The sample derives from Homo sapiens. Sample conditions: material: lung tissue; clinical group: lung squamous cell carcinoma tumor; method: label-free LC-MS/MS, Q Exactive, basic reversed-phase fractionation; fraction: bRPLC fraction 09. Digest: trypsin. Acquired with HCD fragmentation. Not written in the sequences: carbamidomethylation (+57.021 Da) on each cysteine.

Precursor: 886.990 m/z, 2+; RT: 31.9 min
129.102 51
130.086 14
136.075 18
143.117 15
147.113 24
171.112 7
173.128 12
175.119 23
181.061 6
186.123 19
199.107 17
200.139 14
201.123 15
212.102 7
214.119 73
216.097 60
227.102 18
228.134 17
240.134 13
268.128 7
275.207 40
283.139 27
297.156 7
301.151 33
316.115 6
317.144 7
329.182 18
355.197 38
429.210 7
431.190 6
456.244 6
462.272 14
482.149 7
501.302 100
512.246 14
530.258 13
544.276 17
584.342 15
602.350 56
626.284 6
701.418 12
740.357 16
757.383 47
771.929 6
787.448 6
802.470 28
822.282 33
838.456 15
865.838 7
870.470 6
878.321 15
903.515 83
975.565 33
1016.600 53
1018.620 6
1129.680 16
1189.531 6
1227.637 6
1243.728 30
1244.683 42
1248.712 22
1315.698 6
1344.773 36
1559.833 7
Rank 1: [Carbamyl]-GISQTNLITTVTPEKK 99%
PTMs: carbamylation on the N-terminus | Theoretical neutral mass: 1771.9680 Da | Matched intensity: 76% | Bonds covered: 13 of 15 | Source protein: Band 4.1-like protein 3 (EPB41L3, Q9Y2J2) | Protein positions: 458-473 | Protein's organism: Homo sapiens | Precursor neutral mass: 1771.965 Da | Stretches of unproven order: G1-I2, P13-E14
Explained peaks:
  129.102 y1-H2O
  130.086 y1-NH3
  147.113 y1
  171.112 internal TP-CO
  173.128 internal IS-CO
  186.123 a2
  199.107 internal TP
  200.139 internal NL-CO
  201.123 internal IS
  214.119 b2
  216.097 internal SQ
  227.102 internal PE
  228.134 internal NL
  275.207 y2
  283.139 b3-H2O
  301.151 b3
  317.144 internal SQT
  329.182 internal ISQ
  355.197 internal PEK
  429.210 b4
  431.190 internal SQTN
  456.244 internal TPEK
  501.302 y4
  512.246 b5-H2O
  530.258 b5
  584.342 y5-H2O
  602.350 y5
  626.284 b6-H2O
  701.418 y6
  740.357 b7-NH3
  757.383 b7
  771.929 y14-NH3²⁺
  802.470 y7
  870.470 b8
  903.515 y8
  1016.600 y9
  1129.680 y10
  1243.728 y11
  1344.773 y12